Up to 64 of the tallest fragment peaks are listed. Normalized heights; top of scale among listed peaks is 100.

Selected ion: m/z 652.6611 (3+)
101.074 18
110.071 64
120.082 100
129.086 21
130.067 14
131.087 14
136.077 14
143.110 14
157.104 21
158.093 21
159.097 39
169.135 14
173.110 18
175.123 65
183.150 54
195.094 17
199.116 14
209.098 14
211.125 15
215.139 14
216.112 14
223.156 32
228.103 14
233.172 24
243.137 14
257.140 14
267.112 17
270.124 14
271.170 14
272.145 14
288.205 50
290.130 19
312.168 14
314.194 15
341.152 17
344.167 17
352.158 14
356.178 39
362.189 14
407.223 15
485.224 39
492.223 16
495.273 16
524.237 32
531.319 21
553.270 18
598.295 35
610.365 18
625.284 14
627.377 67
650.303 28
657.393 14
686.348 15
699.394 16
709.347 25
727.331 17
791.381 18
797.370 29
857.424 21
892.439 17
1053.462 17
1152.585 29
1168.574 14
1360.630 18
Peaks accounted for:
* 288.21 = y2
* 627.38 = y5
* 314.19 = y5^2+
* 356.18 = b3
* 485.22 = b4
* 598.30 = b5
* 727.33 = b6
* 158.09 = y1-17
* 610.37 = y5-17
* 110.07 = imm(H)
* 120.08 = imm(F)
Rank 1: FAHELEEASSDLPIELR [90%]
Chemical formula: C86H134N22O30; Explained intensity: 31%; Protein's organism: Corynebacterium glutamicum; Order taken from the database: F1-H3, E7-L12, P13-E15, L16-R17

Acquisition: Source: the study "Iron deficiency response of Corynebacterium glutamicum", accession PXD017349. Sample: Corynebacterium glutamicum ATCC 13032. Sample details: strain: ATCC 13032; genotype: wild type; material: cells; medium: glucose minimal medium; time: late exponential phase; treatment: regular iron; dose: 36 µM iron. Proteolysis: trypsin. Data acquired on TripleTOF 6600.